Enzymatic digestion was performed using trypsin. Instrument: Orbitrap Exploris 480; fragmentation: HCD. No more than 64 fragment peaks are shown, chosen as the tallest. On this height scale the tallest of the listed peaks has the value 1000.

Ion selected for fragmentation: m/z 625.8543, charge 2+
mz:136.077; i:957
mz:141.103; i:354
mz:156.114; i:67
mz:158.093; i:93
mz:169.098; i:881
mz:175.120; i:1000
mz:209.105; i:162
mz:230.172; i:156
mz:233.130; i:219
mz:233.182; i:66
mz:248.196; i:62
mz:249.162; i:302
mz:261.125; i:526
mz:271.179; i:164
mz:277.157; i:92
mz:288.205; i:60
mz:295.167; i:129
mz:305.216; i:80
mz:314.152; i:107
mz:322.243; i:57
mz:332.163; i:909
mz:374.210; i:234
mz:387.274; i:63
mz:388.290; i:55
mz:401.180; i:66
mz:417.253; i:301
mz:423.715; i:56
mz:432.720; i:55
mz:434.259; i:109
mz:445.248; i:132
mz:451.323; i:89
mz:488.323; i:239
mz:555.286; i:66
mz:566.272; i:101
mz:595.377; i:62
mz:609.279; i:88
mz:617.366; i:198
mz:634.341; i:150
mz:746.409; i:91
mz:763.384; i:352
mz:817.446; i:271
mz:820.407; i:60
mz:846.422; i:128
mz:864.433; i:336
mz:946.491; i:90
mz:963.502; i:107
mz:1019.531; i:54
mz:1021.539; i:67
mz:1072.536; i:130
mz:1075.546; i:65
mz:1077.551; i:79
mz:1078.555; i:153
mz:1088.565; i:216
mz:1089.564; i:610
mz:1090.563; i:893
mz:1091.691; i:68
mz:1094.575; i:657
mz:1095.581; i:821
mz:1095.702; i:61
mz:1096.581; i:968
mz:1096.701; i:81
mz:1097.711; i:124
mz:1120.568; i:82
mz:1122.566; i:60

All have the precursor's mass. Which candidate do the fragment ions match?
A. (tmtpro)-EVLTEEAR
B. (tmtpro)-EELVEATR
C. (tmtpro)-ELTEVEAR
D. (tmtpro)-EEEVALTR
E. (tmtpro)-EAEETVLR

E

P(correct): 0.99
Peak annotations: 158.093 y(1)-17 | 175.120 y(1) | 271.179 y(2)-17 | 288.205 y(2) | 305.216 tag ion | 387.274 y(3) | 434.259 b(1) | 488.323 y(4) | 617.366 y(5) | 634.341 b(3) | 746.409 y(6) | 763.384 b(4) | 817.446 y(7) | 846.422 b(5)-18 | 864.433 b(5) | 963.502 b(6)